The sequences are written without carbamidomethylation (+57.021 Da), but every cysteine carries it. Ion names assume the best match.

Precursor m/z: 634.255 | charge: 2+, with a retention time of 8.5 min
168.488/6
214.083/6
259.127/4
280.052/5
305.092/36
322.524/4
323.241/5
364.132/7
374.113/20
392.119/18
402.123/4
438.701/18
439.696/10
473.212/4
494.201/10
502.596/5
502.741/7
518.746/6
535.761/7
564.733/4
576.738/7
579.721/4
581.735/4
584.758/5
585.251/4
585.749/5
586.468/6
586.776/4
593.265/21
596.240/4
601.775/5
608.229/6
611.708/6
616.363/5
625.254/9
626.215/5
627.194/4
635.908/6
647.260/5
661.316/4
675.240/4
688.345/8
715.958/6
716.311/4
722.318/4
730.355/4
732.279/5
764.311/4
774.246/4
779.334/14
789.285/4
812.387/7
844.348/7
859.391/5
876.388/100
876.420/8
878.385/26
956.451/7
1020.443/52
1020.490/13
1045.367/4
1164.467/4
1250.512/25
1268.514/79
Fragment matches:
722.318 → y5+
779.334 → y6+
876.388 → y7+
438.701 → y7++
1020.443 → y9+
305.092 → b3+
392.119 → b4+
473.212 → y8-H2O++
581.735 → y10-H2O++
374.113 → b4-H2O+
364.132 → a4+
625.254 → parent-H2O++
Top candidate: SCGSPGQCCVR, 0.98
PTMs: only the fixed ones
Chemical formula: C46H78N18O18S3
Explained intensity: 41%
Measured neutral mass: 1266.495 Da
Residues whose order the peaks leave open: S1-C2, Q7-R11

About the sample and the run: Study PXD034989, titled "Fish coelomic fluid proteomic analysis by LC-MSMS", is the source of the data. The sample: organism: Oncorhynchus mykiss. The digesting enzyme was trypsin. Spectrometer: timsTOF Pro.